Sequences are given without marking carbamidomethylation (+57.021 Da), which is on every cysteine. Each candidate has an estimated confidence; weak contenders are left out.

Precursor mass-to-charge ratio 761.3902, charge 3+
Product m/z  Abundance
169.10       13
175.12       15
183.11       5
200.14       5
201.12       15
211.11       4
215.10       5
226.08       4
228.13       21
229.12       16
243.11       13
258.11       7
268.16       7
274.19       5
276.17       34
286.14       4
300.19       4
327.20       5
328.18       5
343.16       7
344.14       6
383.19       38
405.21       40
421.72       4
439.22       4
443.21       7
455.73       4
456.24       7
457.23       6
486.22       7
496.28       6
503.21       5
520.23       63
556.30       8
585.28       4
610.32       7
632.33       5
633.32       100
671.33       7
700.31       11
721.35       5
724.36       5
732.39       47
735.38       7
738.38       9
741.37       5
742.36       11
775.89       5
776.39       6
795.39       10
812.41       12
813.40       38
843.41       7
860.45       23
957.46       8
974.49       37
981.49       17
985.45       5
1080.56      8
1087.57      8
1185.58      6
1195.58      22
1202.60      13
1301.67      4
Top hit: LN[Deamidated]VEVDAAPAVDLNQVLN[Deamidated]ETR (75%)
Annotated peaks: AP internal at 169.10, y1 at 175.12, LN-CO internal at 200.14, a2 at 201.12, b2-H2O at 211.11, N[Deamidated]V internal at 215.10, LN internal at 228.13, b2 at 229.12, NQ internal at 243.11, DAA internal at 258.11, PAV internal at 268.16, y2 at 276.17, VDA internal at 286.14, a3 at 300.19, b3 at 328.18, DLN internal at 343.16, N[Deamidated]VE internal at 344.14, PAVD internal at 383.19, y3 at 405.21, y7-H2O 2+ at 421.72, b4-H2O at 439.22, N[Deamidated]VEV internal at 443.21, QVLN[Deamidated] internal at 456.24, b4 at 457.23, PAVDL internal at 496.28, y4-NH3 at 503.21, y4 at 520.23, b5 at 556.30, PAVDLN internal at 610.32, y5 at 633.32, b6 at 671.33, y6 at 732.39, y13 2+ at 735.38, b7 at 742.36, b8-H2O at 795.39, b8 at 813.40, y7-NH3 at 843.41, y7 at 860.45, y8-NH3 at 957.46, y8 at 974.49, b10 at 981.49, b11 at 1080.56, y9 at 1087.57, y10-NH3 at 1185.58, b12 at 1195.58, y10 at 1202.60, y11 at 1301.67

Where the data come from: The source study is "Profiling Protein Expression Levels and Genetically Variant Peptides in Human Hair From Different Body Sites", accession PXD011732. Source species: Homo sapiens. Proteolytic enzyme: trypsin. Mass spectrometer: Q Exactive. Fragmentation method: HCD.